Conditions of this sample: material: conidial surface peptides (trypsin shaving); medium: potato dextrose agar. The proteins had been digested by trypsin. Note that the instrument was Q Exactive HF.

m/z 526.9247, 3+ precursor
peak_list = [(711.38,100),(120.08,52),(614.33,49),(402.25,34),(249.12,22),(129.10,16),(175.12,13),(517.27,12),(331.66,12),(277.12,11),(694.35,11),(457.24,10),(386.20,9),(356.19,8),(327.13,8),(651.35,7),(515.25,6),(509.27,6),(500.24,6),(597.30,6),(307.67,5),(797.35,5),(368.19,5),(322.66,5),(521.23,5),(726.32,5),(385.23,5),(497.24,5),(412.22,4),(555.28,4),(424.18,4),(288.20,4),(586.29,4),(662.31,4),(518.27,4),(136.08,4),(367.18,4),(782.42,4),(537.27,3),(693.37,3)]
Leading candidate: FEKSSM[Oxidation]AAPPDNLR
Confidence: almost certain
Mods: oxidation on M6
Molecular formula: C67H107N19O23S
Share of listed intensity explained: 76%
Bond coverage: 9 of 13
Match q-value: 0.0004
Stretches of unproven order: F1-E2, K3-M6
Assigned peaks:
imm F: 120.08
y1: 175.12
a2: 249.12
b2: 277.12
y2: 288.20
y5(2+): 307.67
int PDN: 327.13
y6(2+): 356.19
y3: 402.25
int PPDN: 424.18
y4-NH3: 500.24
y4: 517.27
int PPDNL: 537.27
y5-NH3: 597.30
y5: 614.33
b6-CH4SO: 662.31
y6-H2O: 693.37
y6-NH3: 694.35
y6: 711.38
b6: 726.32
y7: 782.42
b7: 797.35